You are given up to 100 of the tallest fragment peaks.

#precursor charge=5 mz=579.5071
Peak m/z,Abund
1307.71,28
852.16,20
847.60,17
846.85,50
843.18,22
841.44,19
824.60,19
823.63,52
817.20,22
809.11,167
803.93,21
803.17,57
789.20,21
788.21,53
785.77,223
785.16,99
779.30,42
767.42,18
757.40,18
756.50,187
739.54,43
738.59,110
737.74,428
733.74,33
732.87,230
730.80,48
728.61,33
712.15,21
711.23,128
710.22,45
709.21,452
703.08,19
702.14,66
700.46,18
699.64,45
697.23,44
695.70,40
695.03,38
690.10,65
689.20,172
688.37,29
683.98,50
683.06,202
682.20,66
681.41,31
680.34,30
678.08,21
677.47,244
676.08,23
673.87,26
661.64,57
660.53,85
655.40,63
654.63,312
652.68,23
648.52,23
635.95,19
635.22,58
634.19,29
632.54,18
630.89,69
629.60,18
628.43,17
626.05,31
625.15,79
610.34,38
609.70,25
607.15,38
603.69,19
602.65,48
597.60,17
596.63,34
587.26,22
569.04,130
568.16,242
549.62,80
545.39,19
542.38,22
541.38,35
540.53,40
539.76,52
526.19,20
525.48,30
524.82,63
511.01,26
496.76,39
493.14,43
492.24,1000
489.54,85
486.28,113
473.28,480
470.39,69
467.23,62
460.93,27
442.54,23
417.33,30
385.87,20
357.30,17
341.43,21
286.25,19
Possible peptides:
1) VADALASAAGHLDDLPGALSALSDLHAH(+57.02)K (0.25)
2) VADALASAAGHLDDLPGALSALSDLH(+57.02)AHK (0.15)
3) VADALASAAGH(+57.02)LDDLPGALSALSDLHAHK (0.15)
4) VADALASAAGHLDDLPGALSALSD(+57.02)LHAHK (0.10)
Peaks accounted for (best match):
- 470.39: b5
- 486.28: y14-H2O+++ or y14-NH3+++
- 489.54: y8++
- 492.24: y14+++
- 568.16: y16+++ or y10++
- 610.34: b7-H2O
- 654.63: b14++
- 660.53: y12++
- 689.20: y13++
- 711.23: b15++
- 732.87: y21+++
- 737.74: y14++
- 756.50: y22+++
- 785.16: y15-H2O++ or y23+++
- 809.11: y24+++
- 1307.71: b14

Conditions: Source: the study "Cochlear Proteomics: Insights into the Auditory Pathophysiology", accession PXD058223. This sample is of Mus musculus origin. Conditions of this sample: strain: BALB/c; material: cochlea. The proteins underwent trypsin digestion. Peptides were fragmented with CID and the spectra were recorded on LTQ Orbitrap Velos. Expect fragment mass errors of up to 0.5 m/z.